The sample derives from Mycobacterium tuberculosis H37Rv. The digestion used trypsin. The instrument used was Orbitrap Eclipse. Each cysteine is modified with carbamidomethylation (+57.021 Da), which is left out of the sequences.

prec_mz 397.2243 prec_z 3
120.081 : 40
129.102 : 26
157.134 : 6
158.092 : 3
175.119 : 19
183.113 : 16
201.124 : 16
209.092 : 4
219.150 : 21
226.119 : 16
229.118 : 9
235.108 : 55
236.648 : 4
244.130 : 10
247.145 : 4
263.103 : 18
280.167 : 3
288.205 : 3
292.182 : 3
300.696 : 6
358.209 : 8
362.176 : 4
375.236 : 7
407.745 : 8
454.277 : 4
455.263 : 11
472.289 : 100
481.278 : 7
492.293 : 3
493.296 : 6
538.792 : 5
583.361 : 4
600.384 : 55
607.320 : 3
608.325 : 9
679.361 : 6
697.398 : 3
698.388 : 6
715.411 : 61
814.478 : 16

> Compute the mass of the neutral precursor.
1188.651 Da, i.e. (m/z − 1.00728) × 3.

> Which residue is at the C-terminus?
The residue is arginine (R).

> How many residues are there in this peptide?
The peptide has 10 residues.

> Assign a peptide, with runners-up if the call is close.
LDFVDKPSLR - 99%

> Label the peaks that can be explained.
mz,ion
175.119,y1
288.205,y2
375.236,y3
472.289,y4
236.648,y4 2+
600.384,y5
300.696,y5 2+
715.411,y6
358.209,y6 2+
814.478,y7
407.745,y7 2+
481.278,y8 2+
538.792,y9 2+
229.118,b2
158.092,y1-NH3
454.277,y4-H2O
455.263,y4-NH3
583.361,y5-NH3
292.182,y5-NH3 2+
697.398,y6-H2O
698.388,y6-NH3
201.124,a2
219.150,int. FV-CO
235.108,int. DF-CO
244.130,int. DK
247.145,int. FV
263.103,int. DF
120.081,imm. F

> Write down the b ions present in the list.
b2.

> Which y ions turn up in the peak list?
y1, y2, y3, y4, y5, y6, y7, y8 and y9.